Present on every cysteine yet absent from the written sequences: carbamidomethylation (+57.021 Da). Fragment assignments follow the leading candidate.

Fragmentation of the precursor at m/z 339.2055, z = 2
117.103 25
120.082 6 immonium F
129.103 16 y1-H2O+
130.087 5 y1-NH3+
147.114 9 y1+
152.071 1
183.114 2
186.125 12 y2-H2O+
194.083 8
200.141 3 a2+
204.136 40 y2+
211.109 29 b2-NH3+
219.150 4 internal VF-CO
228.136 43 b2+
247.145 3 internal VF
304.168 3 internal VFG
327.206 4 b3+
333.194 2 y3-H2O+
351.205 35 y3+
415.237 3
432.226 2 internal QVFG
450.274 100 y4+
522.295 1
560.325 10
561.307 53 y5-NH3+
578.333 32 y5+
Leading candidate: VQVFGK
Match confidence: 99%
Modifications: none; Formula: C32H52N8O8; Calculated monoisotopic mass: 676.3908 Da; Mass error: +8.3 ppm; Intensity explained: 89%; Bond coverage: 5 of 5; Species: Homo sapiens; Measured neutral mass: 676.396 Da; Stretches of unproven order: none

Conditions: In terms of species, the sample is from Homo sapiens. Protease for the digest: trypsin. Fragmentation by HCD.